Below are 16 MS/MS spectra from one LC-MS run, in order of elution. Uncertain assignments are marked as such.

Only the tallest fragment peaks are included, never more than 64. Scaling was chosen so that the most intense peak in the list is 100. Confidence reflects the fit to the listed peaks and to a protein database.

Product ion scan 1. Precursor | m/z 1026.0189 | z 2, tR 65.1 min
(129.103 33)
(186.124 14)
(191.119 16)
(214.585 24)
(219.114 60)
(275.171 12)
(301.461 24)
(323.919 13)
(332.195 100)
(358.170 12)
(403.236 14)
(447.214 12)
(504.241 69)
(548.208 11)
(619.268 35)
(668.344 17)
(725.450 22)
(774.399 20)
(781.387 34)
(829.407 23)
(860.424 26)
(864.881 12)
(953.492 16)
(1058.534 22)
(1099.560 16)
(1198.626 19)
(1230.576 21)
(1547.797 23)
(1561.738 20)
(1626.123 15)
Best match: AFLASPEHVNRP[Oxidation]INGNGKN
ID confidence: less likely, 30%
Explained peaks:
(129.103 33) <?>
(186.124 14) <internal GK>
(191.119 16) <a2>
(214.585 24) <?>
(219.114 60) <b2>
(275.171 12) <?>
(301.461 24) <?>
(323.919 13) <?>
(332.195 100) <b3>
(358.170 12) <?>
(403.236 14) <b4>
(447.214 12) <?>
(504.241 69) <?>
(548.208 11) <?>
(619.268 35) <?>
(668.344 17) <b12++>
(725.450 22) <?>
(774.399 20) <?>
(781.387 34) <y14++>
(829.407 23) <y8>
(860.424 26) <y16++>
(864.881 12) <?>
(953.492 16) <?>
(1058.534 22) <?>
(1099.560 16) <y10>
(1198.626 19) <y11>
(1230.576 21) <?>
(1547.797 23) <?>
(1561.738 20) <?>
(1626.123 15) <?>

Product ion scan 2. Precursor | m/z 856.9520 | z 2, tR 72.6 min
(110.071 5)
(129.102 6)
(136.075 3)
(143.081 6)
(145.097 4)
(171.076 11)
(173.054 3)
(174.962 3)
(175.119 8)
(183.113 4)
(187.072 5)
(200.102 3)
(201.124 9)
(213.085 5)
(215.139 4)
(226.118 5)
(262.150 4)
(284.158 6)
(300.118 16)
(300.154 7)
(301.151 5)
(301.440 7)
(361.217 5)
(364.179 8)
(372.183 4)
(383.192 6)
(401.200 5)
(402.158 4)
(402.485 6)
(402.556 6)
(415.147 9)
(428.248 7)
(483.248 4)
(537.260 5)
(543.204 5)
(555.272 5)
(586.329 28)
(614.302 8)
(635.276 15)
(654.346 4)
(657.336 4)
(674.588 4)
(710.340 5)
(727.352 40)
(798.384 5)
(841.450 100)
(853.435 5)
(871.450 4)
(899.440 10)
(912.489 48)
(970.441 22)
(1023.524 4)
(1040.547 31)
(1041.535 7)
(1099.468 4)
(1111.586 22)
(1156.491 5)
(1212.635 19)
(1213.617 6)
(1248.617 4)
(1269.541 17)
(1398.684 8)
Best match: VTLGETAQAPSAPQVSR at M+1
ID confidence: almost certain, 99%
Explained peaks:
(110.071 5) <?>
(129.102 6) <?>
(136.075 3) <?>
(143.081 6) <?>
(145.097 4) <?>
(171.076 11) <?>
(173.054 3) <?>
(174.962 3) <?>
(175.119 8) <y1>
(183.113 4) <b2-H2O>
(187.072 5) <internal GE>
(200.102 3) <internal AQ>
(201.124 9) <b2>
(213.085 5) <?>
(215.139 4) <internal TL>
(226.118 5) <internal PQ>
(262.150 4) <y2>
(284.158 6) <?>
(300.118 16) <?>
(300.154 7) <internal LGE>
(301.151 5) <internal TAQ>
(301.440 7) <?>
(361.217 5) <y3>
(364.179 8) <?>
(372.183 4) <?>
(383.192 6) <?>
(401.200 5) <internal TLGE>
(402.158 4) <?>
(402.485 6) <?>
(402.556 6) <?>
(415.147 9) <?>
(428.248 7) <?>
(483.248 4) <?>
(537.260 5) <?>
(543.204 5) <?>
(555.272 5) <?>
(586.329 28) <y5>
(614.302 8) <?>
(635.276 15) <?>
(654.346 4) <b7-H2O>
(657.336 4) <?>
(674.588 4) <?>
(710.340 5) <?>
(727.352 40) <?>
(798.384 5) <?>
(841.450 100) <y8>
(853.435 5) <b9-H2O>
(871.450 4) <b9>
(899.440 10) <?>
(912.489 48) <y9>
(970.441 22) <?>
(1023.524 4) <y10-NH3>
(1040.547 31) <y10>
(1041.535 7) <?>
(1099.468 4) <?>
(1111.586 22) <y11>
(1156.491 5) <?>
(1212.635 19) <y12>
(1213.617 6) <?>
(1248.617 4) <?>
(1269.541 17) <?>
(1398.684 8) <y14>

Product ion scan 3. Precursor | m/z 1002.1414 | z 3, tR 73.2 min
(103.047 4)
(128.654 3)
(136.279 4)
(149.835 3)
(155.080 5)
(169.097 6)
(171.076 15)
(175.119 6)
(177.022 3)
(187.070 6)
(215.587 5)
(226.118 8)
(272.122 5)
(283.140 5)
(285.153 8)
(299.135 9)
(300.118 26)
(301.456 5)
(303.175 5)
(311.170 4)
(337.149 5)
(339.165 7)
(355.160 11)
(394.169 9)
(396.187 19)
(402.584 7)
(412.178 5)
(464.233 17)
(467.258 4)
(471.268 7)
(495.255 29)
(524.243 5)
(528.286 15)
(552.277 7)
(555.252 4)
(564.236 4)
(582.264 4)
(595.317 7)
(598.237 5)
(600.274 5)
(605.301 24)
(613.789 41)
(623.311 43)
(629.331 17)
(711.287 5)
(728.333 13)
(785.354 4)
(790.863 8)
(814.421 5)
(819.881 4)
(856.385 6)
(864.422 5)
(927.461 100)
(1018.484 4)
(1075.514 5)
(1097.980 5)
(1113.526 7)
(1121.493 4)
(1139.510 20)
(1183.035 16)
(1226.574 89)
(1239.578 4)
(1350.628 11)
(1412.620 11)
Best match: unidentified

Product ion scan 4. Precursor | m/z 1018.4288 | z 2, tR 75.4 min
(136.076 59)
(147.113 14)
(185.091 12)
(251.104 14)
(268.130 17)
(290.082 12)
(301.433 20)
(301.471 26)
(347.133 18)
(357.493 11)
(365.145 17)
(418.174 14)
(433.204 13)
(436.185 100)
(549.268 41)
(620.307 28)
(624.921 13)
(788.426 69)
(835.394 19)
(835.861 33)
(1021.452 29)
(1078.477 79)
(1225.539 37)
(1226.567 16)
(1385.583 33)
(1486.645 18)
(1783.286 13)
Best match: YSNPSTC[Carbamidomethyl]FGGESQAIC[Carbamidomethyl]EK at M+1
ID confidence: almost certain, 99%
Explained peaks:
(136.076 59) <imm. Y>
(147.113 14) <y1>
(185.091 12) <internal PS>
(251.104 14) <b2>
(268.130 17) <?>
(290.082 12) <internal C[Carbamidomethyl]E>
(301.433 20) <?>
(301.471 26) <?>
(347.133 18) <b3-H2O>
(357.493 11) <?>
(365.145 17) <b3>
(418.174 14) <y3-H2O>
(433.204 13) <?>
(436.185 100) <y3>
(549.268 41) <y4>
(620.307 28) <y5>
(624.921 13) <?>
(788.426 69) <?>
(835.394 19) <y7>
(835.861 33) <y15++>
(1021.452 29) <y9>
(1078.477 79) <y10>
(1225.539 37) <y11>
(1226.567 16) <?>
(1385.583 33) <y12>
(1486.645 18) <y13>
(1783.286 13) <?>

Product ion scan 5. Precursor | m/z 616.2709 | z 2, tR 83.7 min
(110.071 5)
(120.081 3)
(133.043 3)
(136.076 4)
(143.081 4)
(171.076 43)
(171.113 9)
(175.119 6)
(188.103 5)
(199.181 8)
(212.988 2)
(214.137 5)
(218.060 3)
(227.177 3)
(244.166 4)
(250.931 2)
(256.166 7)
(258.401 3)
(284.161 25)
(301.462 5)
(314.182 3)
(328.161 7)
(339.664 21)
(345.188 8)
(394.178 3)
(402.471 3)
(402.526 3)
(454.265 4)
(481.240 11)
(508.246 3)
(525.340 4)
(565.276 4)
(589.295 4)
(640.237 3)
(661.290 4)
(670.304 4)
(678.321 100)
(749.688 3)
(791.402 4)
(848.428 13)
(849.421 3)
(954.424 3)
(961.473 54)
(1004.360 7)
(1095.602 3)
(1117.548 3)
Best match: unknown

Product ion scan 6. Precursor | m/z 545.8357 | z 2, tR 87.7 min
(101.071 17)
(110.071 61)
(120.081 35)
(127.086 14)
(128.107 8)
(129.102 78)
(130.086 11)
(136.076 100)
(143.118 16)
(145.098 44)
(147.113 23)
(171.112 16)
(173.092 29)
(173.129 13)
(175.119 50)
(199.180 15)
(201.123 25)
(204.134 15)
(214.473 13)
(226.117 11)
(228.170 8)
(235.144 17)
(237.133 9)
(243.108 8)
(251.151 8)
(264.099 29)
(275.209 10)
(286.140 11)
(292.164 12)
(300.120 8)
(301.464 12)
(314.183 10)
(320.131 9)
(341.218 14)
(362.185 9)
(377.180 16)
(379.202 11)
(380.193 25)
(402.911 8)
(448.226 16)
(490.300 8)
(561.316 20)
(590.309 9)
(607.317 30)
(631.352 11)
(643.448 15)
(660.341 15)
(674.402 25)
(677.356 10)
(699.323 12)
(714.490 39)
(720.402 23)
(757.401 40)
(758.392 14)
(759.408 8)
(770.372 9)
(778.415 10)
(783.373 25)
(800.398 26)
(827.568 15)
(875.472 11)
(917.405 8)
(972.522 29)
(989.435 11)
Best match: [Carbamyl]-GYLAVAVVKK
ID confidence: more likely than not, 80%
Explained peaks:
(101.071 17) <?>
(110.071 61) <?>
(120.081 35) <?>
(127.086 14) <?>
(128.107 8) <?>
(129.102 78) <y1-H2O>
(130.086 11) <y1-NH3>
(136.076 100) <imm. Y>
(143.118 16) <?>
(145.098 44) <?>
(147.113 23) <y1>
(171.112 16) <?>
(173.092 29) <?>
(173.129 13) <?>
(175.119 50) <?>
(199.180 15) <?>
(201.123 25) <?>
(204.134 15) <?>
(214.473 13) <?>
(226.117 11) <?>
(228.170 8) <?>
(235.144 17) <?>
(237.133 9) <?>
(243.108 8) <?>
(251.151 8) <?>
(264.099 29) <b2>
(275.209 10) <y2>
(286.140 11) <?>
(292.164 12) <?>
(300.120 8) <?>
(301.464 12) <?>
(314.183 10) <?>
(320.131 9) <?>
(341.218 14) <internal AVAV>
(362.185 9) <?>
(377.180 16) <b3>
(379.202 11) <?>
(380.193 25) <?>
(402.911 8) <?>
(448.226 16) <b4>
(490.300 8) <?>
(561.316 20) <?>
(590.309 9) <?>
(607.317 30) <?>
(631.352 11) <?>
(643.448 15) <y6>
(660.341 15) <?>
(674.402 25) <?>
(677.356 10) <?>
(699.323 12) <?>
(714.490 39) <y7>
(720.402 23) <?>
(757.401 40) <?>
(758.392 14) <?>
(759.408 8) <?>
(770.372 9) <?>
(778.415 10) <?>
(783.373 25) <?>
(800.398 26) <?>
(827.568 15) <y8>
(875.472 11) <?>
(917.405 8) <?>
(972.522 29) <?>
(989.435 11) <?>

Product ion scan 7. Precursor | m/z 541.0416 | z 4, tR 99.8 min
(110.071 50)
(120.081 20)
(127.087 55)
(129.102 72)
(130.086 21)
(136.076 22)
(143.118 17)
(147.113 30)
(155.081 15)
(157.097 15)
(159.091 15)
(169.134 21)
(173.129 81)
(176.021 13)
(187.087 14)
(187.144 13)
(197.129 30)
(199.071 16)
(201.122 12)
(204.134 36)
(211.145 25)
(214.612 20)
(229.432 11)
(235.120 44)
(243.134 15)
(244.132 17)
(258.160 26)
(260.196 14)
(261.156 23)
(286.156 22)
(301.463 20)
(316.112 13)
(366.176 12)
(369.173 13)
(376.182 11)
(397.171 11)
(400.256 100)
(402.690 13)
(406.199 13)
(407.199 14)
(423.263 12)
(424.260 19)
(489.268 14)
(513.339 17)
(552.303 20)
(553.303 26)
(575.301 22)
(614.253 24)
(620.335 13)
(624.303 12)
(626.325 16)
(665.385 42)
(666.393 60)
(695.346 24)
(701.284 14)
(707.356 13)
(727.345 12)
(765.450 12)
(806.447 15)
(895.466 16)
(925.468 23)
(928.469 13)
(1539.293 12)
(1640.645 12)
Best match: SLGSHAATLGVQLADLHLDNK at M+1
ID confidence: highly likely, 90%
Explained peaks:
(110.071 50) <imm. H>
(120.081 20) <?>
(127.087 55) <?>
(129.102 72) <y1-H2O>
(130.086 21) <y1-NH3>
(136.076 22) <?>
(143.118 17) <?>
(147.113 30) <y1>
(155.081 15) <?>
(157.097 15) <?>
(159.091 15) <?>
(169.134 21) <?>
(173.129 81) <a2>
(176.021 13) <?>
(187.087 14) <?>
(187.144 13) <?>
(197.129 30) <?>
(199.071 16) <?>
(201.122 12) <b2>
(204.134 36) <?>
(211.145 25) <?>
(214.612 20) <?>
(229.432 11) <?>
(235.120 44) <?>
(243.134 15) <?>
(244.132 17) <y2-NH3>
(258.160 26) <?>
(260.196 14) <?>
(261.156 23) <y2>
(286.156 22) <?>
(301.463 20) <?>
(316.112 13) <?>
(366.176 12) <internal DLH>
(369.173 13) <?>
(376.182 11) <y3>
(397.171 11) <?>
(400.256 100) <?>
(402.690 13) <?>
(406.199 13) <?>
(407.199 14) <?>
(423.263 12) <?>
(424.260 19) <?>
(489.268 14) <y4>
(513.339 17) <?>
(552.303 20) <?>
(553.303 26) <?>
(575.301 22) <y10-NH3++>
(614.253 24) <?>
(620.335 13) <?>
(624.303 12) <b7>
(626.325 16) <y5>
(665.385 42) <?>
(666.393 60) <?>
(695.346 24) <?>
(701.284 14) <?>
(707.356 13) <b8-H2O>
(727.345 12) <?>
(765.450 12) <?>
(806.447 15) <?>
(895.466 16) <b10>
(925.468 23) <y8>
(928.469 13) <?>
(1539.293 12) <?>
(1640.645 12) <?>

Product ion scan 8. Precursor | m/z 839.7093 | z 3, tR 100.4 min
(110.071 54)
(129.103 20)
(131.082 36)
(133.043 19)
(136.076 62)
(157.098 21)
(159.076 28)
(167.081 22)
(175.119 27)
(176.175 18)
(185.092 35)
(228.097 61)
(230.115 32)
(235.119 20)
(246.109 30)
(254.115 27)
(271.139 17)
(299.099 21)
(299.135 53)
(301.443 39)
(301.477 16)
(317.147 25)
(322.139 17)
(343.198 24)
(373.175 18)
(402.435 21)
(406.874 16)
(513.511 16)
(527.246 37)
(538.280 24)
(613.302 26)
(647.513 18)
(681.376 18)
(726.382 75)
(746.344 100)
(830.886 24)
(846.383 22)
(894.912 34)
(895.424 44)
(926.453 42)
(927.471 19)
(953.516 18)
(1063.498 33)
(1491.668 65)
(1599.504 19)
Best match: SASAYC[Carbamidomethyl]SPSLPAEMHMEQSLYR at M+2
ID confidence: highly likely, 90%
Explained peaks:
(110.071 54) <imm. H>
(129.103 20) <?>
(131.082 36) <a2>
(133.043 19) <imm. C(cam)>
(136.076 62) <imm. Y>
(157.098 21) <internal SP-CO>
(159.076 28) <b2>
(167.081 22) <internal SP-H2O>
(175.119 27) <y1>
(176.175 18) <?>
(185.092 35) <internal SP>
(228.097 61) <b3-H2O>
(230.115 32) <internal ASA>
(235.119 20) <?>
(246.109 30) <b3>
(254.115 27) <?>
(271.139 17) <?>
(299.099 21) <?>
(299.135 53) <b4-H2O>
(301.443 39) <?>
(301.477 16) <?>
(317.147 25) <b4>
(322.139 17) <internal SAY>
(343.198 24) <?>
(373.175 18) <?>
(402.435 21) <?>
(406.874 16) <?>
(513.511 16) <?>
(527.246 37) <?>
(538.280 24) <?>
(613.302 26) <?>
(647.513 18) <?>
(681.376 18) <?>
(726.382 75) <?>
(746.344 100) <y12++>
(830.886 24) <?>
(846.383 22) <y14++>
(894.912 34) <y15++>
(895.424 44) <?>
(926.453 42) <y7>
(927.471 19) <?>
(953.516 18) <?>
(1063.498 33) <y8>
(1491.668 65) <y12>
(1599.504 19) <?>

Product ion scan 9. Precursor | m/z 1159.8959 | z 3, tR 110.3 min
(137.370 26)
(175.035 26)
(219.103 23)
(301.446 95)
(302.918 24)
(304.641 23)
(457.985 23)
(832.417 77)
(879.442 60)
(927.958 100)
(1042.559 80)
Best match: ITSVSTGNLC[Carbamidomethyl]TEEQTPPPGTEAYPIPTQAYPR at M+2
ID confidence: about even, 55%
Explained peaks:
(137.370 26) <?>
(175.035 26) <?>
(219.103 23) <?>
(301.446 95) <?>
(302.918 24) <?>
(304.641 23) <?>
(457.985 23) <?>
(832.417 77) <y7>
(879.442 60) <y16++>
(927.958 100) <y17++>
(1042.559 80) <y9>

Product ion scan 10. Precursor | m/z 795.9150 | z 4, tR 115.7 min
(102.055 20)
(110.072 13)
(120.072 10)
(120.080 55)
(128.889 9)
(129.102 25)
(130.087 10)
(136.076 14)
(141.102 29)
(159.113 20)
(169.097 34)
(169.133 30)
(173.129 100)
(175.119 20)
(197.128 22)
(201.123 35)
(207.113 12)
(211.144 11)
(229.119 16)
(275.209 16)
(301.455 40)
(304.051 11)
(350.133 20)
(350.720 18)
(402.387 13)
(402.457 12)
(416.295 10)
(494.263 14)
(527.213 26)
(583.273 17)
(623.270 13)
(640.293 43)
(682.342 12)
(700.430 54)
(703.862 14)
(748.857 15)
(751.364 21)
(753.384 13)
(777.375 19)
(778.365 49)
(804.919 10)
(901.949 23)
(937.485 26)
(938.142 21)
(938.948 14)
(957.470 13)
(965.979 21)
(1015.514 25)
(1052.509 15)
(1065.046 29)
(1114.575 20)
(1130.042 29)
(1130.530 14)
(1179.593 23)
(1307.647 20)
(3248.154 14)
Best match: SLPAPVEQEVVVQVEREEMEAEPTQVKK at M+2
ID confidence: highly likely, 90%
Explained peaks:
(102.055 20) <imm. E>
(110.072 13) <?>
(120.072 10) <?>
(120.080 55) <?>
(128.889 9) <?>
(129.102 25) <y1-H2O>
(130.087 10) <y1-NH3>
(136.076 14) <?>
(141.102 29) <?>
(159.113 20) <?>
(169.097 34) <?>
(169.133 30) <?>
(173.129 100) <a2>
(175.119 20) <?>
(197.128 22) <?>
(201.123 35) <b2>
(207.113 12) <?>
(211.144 11) <?>
(229.119 16) <?>
(275.209 16) <y2>
(301.455 40) <?>
(304.051 11) <?>
(350.133 20) <?>
(350.720 18) <y6++>
(402.387 13) <?>
(402.457 12) <?>
(416.295 10) <?>
(494.263 14) <internal PAPVE>
(527.213 26) <?>
(583.273 17) <internal PVEQE>
(623.270 13) <?>
(640.293 43) <?>
(682.342 12) <internal PVEQEV>
(700.430 54) <y6>
(703.862 14) <?>
(748.857 15) <?>
(751.364 21) <?>
(753.384 13) <?>
(777.375 19) <?>
(778.365 49) <?>
(804.919 10) <?>
(901.949 23) <y15++>
(937.485 26) <y24+++>
(938.142 21) <?>
(938.948 14) <?>
(957.470 13) <y16-NH3++>
(965.979 21) <y16++>
(1015.514 25) <y17++>
(1052.509 15) <?>
(1065.046 29) <y18++>
(1114.575 20) <y19++>
(1130.042 29) <?>
(1130.530 14) <?>
(1179.593 23) <?>
(1307.647 20) <y22++>
(3248.154 14) <?>

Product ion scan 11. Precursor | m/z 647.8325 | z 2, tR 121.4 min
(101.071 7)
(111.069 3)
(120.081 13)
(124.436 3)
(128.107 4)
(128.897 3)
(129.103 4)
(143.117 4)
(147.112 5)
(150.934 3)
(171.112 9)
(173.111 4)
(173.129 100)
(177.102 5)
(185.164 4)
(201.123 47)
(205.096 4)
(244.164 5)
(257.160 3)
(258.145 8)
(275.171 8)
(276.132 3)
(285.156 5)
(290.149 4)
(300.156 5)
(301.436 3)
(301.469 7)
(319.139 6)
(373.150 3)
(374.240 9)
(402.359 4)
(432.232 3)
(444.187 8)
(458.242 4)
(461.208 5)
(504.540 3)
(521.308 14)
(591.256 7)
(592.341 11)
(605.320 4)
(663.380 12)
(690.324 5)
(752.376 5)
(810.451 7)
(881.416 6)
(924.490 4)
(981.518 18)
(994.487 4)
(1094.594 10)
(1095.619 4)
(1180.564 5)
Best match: IGELEFEGLMR at M+1
ID confidence: highly likely, 85%
Explained peaks:
(101.071 7) <?>
(111.069 3) <?>
(120.081 13) <imm. F>
(124.436 3) <?>
(128.107 4) <?>
(128.897 3) <?>
(129.103 4) <?>
(143.117 4) <a2>
(147.112 5) <?>
(150.934 3) <?>
(171.112 9) <b2>
(173.111 4) <?>
(173.129 100) <?>
(177.102 5) <?>
(185.164 4) <?>
(201.123 47) <?>
(205.096 4) <?>
(244.164 5) <?>
(257.160 3) <?>
(258.145 8) <?>
(275.171 8) <?>
(276.132 3) <?>
(285.156 5) <?>
(290.149 4) <?>
(300.156 5) <b3>
(301.436 3) <?>
(301.469 7) <?>
(319.139 6) <?>
(373.150 3) <?>
(374.240 9) <?>
(402.359 4) <?>
(432.232 3) <?>
(444.187 8) <?>
(458.242 4) <?>
(461.208 5) <?>
(504.540 3) <?>
(521.308 14) <?>
(591.256 7) <?>
(592.341 11) <?>
(605.320 4) <?>
(663.380 12) <?>
(690.324 5) <?>
(752.376 5) <y6>
(810.451 7) <?>
(881.416 6) <y7>
(924.490 4) <?>
(981.518 18) <?>
(994.487 4) <?>
(1094.594 10) <?>
(1095.619 4) <?>
(1180.564 5) <y10>

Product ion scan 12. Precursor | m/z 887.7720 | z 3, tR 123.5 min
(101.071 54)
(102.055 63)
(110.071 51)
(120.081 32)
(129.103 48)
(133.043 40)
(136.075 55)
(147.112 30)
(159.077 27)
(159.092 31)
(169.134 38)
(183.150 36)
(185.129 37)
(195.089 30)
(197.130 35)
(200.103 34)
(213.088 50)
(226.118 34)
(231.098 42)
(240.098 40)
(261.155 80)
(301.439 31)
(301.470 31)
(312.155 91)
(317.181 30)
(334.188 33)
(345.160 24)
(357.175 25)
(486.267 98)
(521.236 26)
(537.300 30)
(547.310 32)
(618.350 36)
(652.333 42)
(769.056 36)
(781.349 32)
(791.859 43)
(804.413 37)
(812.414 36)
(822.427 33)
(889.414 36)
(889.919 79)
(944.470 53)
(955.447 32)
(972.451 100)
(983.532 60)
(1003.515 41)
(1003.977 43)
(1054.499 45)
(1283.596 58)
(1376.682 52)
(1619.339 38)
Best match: RTEVPAGTC[Carbamidomethyl]PVDPFEAQWAALESK at M+2
ID confidence: highly likely, 90%
Explained peaks:
(101.071 54) <imm. Q>
(102.055 63) <imm. E>
(110.071 51) <?>
(120.081 32) <imm. F>
(129.103 48) <y1-H2O>
(133.043 40) <imm. C(cam)>
(136.075 55) <?>
(147.112 30) <y1>
(159.077 27) <?>
(159.092 31) <imm. W>
(169.134 38) <?>
(183.150 36) <?>
(185.129 37) <?>
(195.089 30) <?>
(197.130 35) <?>
(200.103 34) <?>
(213.088 50) <?>
(226.118 34) <internal PAG>
(231.098 42) <?>
(240.098 40) <?>
(261.155 80) <?>
(301.439 31) <?>
(301.470 31) <?>
(312.155 91) <internal PVD>
(317.181 30) <?>
(334.188 33) <?>
(345.160 24) <?>
(357.175 25) <?>
(486.267 98) <b4>
(521.236 26) <?>
(537.300 30) <?>
(547.310 32) <y5>
(618.350 36) <y6>
(652.333 42) <?>
(769.056 36) <?>
(781.349 32) <?>
(791.859 43) <?>
(804.413 37) <y7>
(812.414 36) <b8>
(822.427 33) <?>
(889.414 36) <?>
(889.919 79) <?>
(944.470 53) <?>
(955.447 32) <b9-NH3>
(972.451 100) <b9>
(983.532 60) <?>
(1003.515 41) <y9>
(1003.977 43) <?>
(1054.499 45) <?>
(1283.596 58) <b12>
(1376.682 52) <y12>
(1619.339 38) <?>

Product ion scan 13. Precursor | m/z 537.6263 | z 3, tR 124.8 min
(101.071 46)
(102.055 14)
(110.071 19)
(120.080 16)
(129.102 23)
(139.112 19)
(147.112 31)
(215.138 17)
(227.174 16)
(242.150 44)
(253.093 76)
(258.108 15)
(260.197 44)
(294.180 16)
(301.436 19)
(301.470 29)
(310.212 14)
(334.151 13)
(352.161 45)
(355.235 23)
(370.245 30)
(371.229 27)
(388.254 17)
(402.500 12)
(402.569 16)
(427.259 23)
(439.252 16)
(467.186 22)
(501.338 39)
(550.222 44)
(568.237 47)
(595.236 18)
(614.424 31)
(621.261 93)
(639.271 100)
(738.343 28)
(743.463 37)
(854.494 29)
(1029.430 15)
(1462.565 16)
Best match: DHVDTAVQELLQLK at M+2
ID confidence: almost certain, 99%
Explained peaks:
(101.071 46) <imm. Q>
(102.055 14) <imm. E>
(110.071 19) <imm. H>
(120.080 16) <?>
(129.102 23) <y1-H2O>
(139.112 19) <?>
(147.112 31) <y1>
(215.138 17) <?>
(227.174 16) <internal LL>
(242.150 44) <internal LQ>
(253.093 76) <b2>
(258.108 15) <internal QE>
(260.197 44) <y2>
(294.180 16) <?>
(301.436 19) <?>
(301.470 29) <?>
(310.212 14) <?>
(334.151 13) <b3-H2O>
(352.161 45) <b3>
(355.235 23) <internal LLQ>
(370.245 30) <y3-H2O>
(371.229 27) <y3-NH3>
(388.254 17) <y3>
(402.500 12) <?>
(402.569 16) <?>
(427.259 23) <y7-H2O++>
(439.252 16) <?>
(467.186 22) <b4>
(501.338 39) <y4>
(550.222 44) <b5-H2O>
(568.237 47) <b5>
(595.236 18) <?>
(614.424 31) <y5>
(621.261 93) <b6-H2O>
(639.271 100) <b6>
(738.343 28) <b7>
(743.463 37) <y6>
(854.494 29) <y7-NH3>
(1029.430 15) <?>
(1462.565 16) <?>

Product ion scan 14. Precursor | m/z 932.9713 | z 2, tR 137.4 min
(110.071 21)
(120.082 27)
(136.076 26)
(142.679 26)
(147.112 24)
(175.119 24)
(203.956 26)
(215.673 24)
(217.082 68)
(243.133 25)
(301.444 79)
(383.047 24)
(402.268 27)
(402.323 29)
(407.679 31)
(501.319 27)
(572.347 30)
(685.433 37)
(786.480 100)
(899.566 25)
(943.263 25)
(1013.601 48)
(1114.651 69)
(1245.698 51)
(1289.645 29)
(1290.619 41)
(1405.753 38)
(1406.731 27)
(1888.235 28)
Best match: SELEC[Carbamidomethyl]MTNITLANVIR at M+1
ID confidence: almost certain, 99%
Explained peaks:
(110.071 21) <?>
(120.082 27) <?>
(136.076 26) <?>
(142.679 26) <?>
(147.112 24) <?>
(175.119 24) <y1>
(203.956 26) <?>
(215.673 24) <?>
(217.082 68) <b2>
(243.133 25) <internal EL>
(301.444 79) <?>
(383.047 24) <?>
(402.268 27) <?>
(402.323 29) <?>
(407.679 31) <?>
(501.319 27) <y4>
(572.347 30) <y5>
(685.433 37) <y6>
(786.480 100) <y7>
(899.566 25) <y8>
(943.263 25) <?>
(1013.601 48) <y9>
(1114.651 69) <y10>
(1245.698 51) <y11>
(1289.645 29) <?>
(1290.619 41) <?>
(1405.753 38) <y12>
(1406.731 27) <?>
(1888.235 28) <?>

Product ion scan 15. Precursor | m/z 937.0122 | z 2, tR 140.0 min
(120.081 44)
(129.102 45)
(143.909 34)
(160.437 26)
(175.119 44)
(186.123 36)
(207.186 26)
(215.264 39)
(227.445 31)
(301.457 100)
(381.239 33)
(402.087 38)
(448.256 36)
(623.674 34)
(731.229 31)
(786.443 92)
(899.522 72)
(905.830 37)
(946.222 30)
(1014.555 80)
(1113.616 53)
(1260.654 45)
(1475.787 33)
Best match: IPSVNTFVDIPQLSVSR at M+1
ID confidence: highly likely, 90%
Explained peaks:
(120.081 44) <imm. F>
(129.102 45) <?>
(143.909 34) <?>
(160.437 26) <?>
(175.119 44) <y1>
(186.123 36) <?>
(207.186 26) <?>
(215.264 39) <?>
(227.445 31) <?>
(301.457 100) <?>
(381.239 33) <?>
(402.087 38) <?>
(448.256 36) <y4>
(623.674 34) <?>
(731.229 31) <?>
(786.443 92) <y7>
(899.522 72) <y8>
(905.830 37) <?>
(946.222 30) <?>
(1014.555 80) <y9>
(1113.616 53) <y10>
(1260.654 45) <?>
(1475.787 33) <y13>

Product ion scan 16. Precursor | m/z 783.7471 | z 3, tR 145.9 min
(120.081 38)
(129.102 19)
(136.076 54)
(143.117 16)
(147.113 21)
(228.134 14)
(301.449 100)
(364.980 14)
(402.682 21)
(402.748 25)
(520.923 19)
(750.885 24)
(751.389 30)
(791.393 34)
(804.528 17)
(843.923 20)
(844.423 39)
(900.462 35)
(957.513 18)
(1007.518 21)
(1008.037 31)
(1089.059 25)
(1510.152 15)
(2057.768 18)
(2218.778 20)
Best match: VAYTLLWPLRDLDTGEEVTR at M+2
ID confidence: highly likely, 90%
Explained peaks:
(120.081 38) <?>
(129.102 19) <?>
(136.076 54) <imm. Y>
(143.117 16) <a2>
(147.113 21) <?>
(228.134 14) <?>
(301.449 100) <?>
(364.980 14) <?>
(402.682 21) <?>
(402.748 25) <?>
(520.923 19) <?>
(750.885 24) <y13++>
(751.389 30) <y13++ 13C>
(791.393 34) <y7>
(804.528 17) <?>
(843.923 20) <y14++>
(844.423 39) <y14++ 13C>
(900.462 35) <y15++>
(957.513 18) <?>
(1007.518 21) <y17++>
(1008.037 31) <?>
(1089.059 25) <y18++>
(1510.152 15) <?>
(2057.768 18) <?>
(2218.778 20) <?>

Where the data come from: Taxon: Sus scrofa domesticus. The protein sample was treated with trypsin for digestion. For these measurements the instrument was Q Exactive HF and fragmentation was done by HCD.